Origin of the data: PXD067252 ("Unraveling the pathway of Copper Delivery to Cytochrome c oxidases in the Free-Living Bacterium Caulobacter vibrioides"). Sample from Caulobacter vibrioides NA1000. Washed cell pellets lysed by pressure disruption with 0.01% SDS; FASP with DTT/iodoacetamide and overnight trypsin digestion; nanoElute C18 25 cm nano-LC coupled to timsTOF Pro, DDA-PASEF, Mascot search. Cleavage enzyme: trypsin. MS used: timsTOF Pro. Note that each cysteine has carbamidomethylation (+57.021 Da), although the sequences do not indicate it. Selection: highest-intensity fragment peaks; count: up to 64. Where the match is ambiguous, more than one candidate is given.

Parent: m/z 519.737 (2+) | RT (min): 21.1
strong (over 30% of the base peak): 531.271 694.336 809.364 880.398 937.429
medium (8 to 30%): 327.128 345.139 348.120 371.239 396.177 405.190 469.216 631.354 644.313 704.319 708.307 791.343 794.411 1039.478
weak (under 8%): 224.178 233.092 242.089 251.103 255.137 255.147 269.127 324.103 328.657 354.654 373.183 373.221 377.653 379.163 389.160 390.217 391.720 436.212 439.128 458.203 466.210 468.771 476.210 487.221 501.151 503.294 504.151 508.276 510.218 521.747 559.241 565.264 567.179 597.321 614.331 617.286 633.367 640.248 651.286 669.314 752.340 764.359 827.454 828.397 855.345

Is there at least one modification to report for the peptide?
No, nothing to report.

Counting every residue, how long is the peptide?
The peptide has 9 residues.

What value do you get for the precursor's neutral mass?
Computed: 1037.459 Da. Method: (m/z − 1.00728) × 2.

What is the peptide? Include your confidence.
TGADYCVPR (confident, 99%)

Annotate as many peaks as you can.
| m/z | ion |
|---|---|
| 809.36 | y6+ |
| 694.34 | y5+ |
| 531.27 | y4+ |
| 880.40 | y7+ |
| 937.43 | y8+ |
| 405.19 | y6++ |
| 371.24 | y3+ |
| 791.34 | y6-H2O+ |
| 396.18 | y6-H2O++ |
| 327.13 | b4-H2O+ |
| 469.22 | y8++ |
| 345.14 | b4+ |
| 439.13 | internal-DYC |
| 324.10 | internal-YC |
| 255.15 | y2-NH3+ |

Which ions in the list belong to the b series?
b4.

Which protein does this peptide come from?
Cyclohexanone monooxygenase (CCNA_02652, A0A0H3CB53), residues 412 to 420.